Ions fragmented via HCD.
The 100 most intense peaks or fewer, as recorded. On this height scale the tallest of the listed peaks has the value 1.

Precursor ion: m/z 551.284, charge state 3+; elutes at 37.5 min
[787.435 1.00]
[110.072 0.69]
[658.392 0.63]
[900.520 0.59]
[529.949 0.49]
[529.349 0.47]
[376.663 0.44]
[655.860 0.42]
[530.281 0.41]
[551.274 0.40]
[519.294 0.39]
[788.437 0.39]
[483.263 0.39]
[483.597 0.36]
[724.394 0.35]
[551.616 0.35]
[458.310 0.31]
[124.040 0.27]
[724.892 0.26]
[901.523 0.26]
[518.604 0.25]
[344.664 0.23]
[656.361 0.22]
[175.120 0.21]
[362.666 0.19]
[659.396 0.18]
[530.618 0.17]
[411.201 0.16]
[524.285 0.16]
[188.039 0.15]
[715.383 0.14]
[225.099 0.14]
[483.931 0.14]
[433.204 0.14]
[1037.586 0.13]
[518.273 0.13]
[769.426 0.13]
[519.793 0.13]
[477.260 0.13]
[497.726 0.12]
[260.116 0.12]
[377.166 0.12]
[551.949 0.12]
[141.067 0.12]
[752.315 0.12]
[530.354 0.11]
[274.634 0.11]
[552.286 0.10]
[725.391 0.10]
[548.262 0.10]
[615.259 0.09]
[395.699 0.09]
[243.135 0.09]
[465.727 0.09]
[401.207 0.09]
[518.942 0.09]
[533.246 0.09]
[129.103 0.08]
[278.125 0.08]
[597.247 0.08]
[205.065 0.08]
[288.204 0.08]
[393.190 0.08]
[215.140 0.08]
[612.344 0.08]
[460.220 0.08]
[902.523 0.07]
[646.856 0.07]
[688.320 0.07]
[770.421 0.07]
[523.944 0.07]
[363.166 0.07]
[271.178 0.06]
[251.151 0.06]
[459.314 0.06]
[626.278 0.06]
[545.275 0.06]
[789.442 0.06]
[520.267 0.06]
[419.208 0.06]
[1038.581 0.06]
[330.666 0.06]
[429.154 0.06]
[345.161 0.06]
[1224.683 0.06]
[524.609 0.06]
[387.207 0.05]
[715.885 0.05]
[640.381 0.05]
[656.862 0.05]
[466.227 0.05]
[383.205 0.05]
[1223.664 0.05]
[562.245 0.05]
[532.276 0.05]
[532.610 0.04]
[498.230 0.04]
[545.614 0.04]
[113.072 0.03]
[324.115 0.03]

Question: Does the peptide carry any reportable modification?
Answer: Yes, namely oxidation on M2.

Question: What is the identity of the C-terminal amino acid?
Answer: R = arginine.

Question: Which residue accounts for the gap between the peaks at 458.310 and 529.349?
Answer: Here the gap is 71.039, a match for alanine (A) with its residue mass of 71.037.

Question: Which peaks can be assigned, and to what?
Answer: {"175.120": "y1 +R", "288.204": "y2 +L", "458.310": "y4 +GI", "529.349": "y5 +A", "658.392": "y6 +E", "787.435": "y7 +E", "900.520": "y8 +L", "1037.586": "y9 +H", "519.294": "y9^2", "612.344": "y11^2 +SV", "655.860": "y12^2 +S", "724.394": "y13^2 +H", "483.263": "y13^3", "532.276": "y14^3 +M[Oxidation]", "205.065": "b2 +GM[Oxidation]", "429.154": "b4 +HS", "615.259": "b6 +SV", "752.315": "b7 +H", "376.663": "b7^2", "433.204": "b8^2 +L", "497.726": "b9^2 +E", "562.245": "b10^2 +E", "626.278": "b12^2 +AG", "271.178": "y2-NH3", "640.381": "y6-H2O", "769.426": "y7-H2O", "646.856": "y12-H2O^2", "715.383": "y13-H2O^2", "141.067": "b2-CH4SO", "278.125": "b3-CH4SO", "324.115": "b3-H2O", "597.247": "b6-H2O", "688.320": "b7-CH4SO", "529.949": "p-CH4SO^3", "545.275": "p-H2O^3", "215.140": "internal-LE-CO", "225.099": "internal-HS", "243.135": "internal-LE", "251.151": "internal-HL", "411.201": "internal-HSSV", "110.072": "H immonium", "377.166": "b7^2 13C", "459.314": "y4 13C", "483.597": "y13^3 13C", "483.931": "y13^3 13C2", "498.230": "b9^2 13C", "519.793": "y9^2 13C", "530.281": "p-CH4SO^3 13C", "530.354": "y5 13C", "530.618": "p-CH4SO^3 13C2", "532.610": "y14^3 13C", "545.614": "p-H2O^3 13C", "656.361": "y12^2 13C", "656.862": "y12^2 13C2", "659.396": "y6 13C", "715.885": "y13-H2O^2 13C", "724.892": "y13^2 13C", "725.391": "y13^2 13C2", "788.437": "y7 13C", "789.442": "y7 13C2", "901.523": "y8 13C", "902.523": "y8 13C2", "1038.581": "y9 13C"}

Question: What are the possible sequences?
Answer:
1. GM[Oxidation]HSSVHLEEAGILR | almost certain, 99%